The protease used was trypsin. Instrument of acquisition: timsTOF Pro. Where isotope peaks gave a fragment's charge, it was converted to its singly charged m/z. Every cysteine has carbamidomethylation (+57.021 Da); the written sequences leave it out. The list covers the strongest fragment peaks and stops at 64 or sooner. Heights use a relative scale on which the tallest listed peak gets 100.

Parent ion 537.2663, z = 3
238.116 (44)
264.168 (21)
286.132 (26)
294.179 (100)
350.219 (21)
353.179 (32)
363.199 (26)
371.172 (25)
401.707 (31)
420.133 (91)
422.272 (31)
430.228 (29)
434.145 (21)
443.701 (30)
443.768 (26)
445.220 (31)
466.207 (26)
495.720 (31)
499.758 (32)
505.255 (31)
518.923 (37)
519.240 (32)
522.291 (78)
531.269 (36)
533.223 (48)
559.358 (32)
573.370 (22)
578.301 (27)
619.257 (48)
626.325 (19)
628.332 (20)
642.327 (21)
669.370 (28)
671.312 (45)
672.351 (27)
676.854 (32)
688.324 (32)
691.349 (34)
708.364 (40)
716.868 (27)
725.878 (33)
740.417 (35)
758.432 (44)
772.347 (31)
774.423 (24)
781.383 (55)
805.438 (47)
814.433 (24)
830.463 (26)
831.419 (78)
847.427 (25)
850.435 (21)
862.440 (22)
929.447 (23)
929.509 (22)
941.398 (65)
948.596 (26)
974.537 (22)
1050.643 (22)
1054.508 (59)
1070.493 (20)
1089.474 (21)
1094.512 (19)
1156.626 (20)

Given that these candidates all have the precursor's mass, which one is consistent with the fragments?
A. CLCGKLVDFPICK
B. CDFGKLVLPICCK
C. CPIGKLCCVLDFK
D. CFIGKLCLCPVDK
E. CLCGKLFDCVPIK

Chosen: C (CPIGKLCCVLDFK). How many b and y ions does each candidate match? 3 for A, 0 for B, 7 for C, 0 for D and 2 for E.

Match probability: 99%
Ions assigned: 294.179 (y2); 522.291 (y4); 781.383 (y6); 1054.508 (y8); 676.854 (y11^2); 371.172 (b3); 669.370 (b6); 505.255 (y4-NH3); 519.240 (y8-NH3^2); 716.868 (y12-NH3^2); 1070.493 (b9-H2O); 531.269 (parent-H2O^3); 420.133 (int. CCV)